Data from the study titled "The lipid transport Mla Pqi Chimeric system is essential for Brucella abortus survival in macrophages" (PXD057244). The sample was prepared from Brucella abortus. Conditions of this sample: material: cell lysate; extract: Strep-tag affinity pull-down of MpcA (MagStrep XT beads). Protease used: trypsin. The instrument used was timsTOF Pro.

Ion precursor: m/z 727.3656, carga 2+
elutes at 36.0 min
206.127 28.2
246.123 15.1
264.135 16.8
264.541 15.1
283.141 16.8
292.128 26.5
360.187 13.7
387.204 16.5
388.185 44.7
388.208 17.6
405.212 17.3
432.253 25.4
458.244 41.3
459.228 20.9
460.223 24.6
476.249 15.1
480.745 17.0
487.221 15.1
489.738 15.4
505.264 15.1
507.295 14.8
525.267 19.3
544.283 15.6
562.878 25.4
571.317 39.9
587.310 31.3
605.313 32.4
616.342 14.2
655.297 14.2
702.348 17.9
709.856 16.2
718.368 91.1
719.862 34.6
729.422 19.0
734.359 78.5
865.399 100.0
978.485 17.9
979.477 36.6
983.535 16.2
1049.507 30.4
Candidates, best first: {"QYIALMETEEVK": "99%"}
Formula: C64H104N14O22S
Mass error: -0.3 ppm
Protein's organism: Brucella abortus
Annotation: 264.135 -> a2; 292.128 -> b2; 387.204 -> b3-H2O; 388.185 -> b3-NH3; 405.212 -> b3; 458.244 -> b4-H2O; 459.228 -> b4-NH3; 476.249 -> b4; 480.745 -> y8-H2O(2+); 489.738 -> y8(2+); 525.267 -> y9(2+); 571.317 -> b5-H2O; 587.310 -> y5-H2O; 605.313 -> y5; 718.368 -> precursor-H2O(2+); 734.359 -> y6; 865.399 -> y7; 978.485 -> y8; 1049.507 -> y9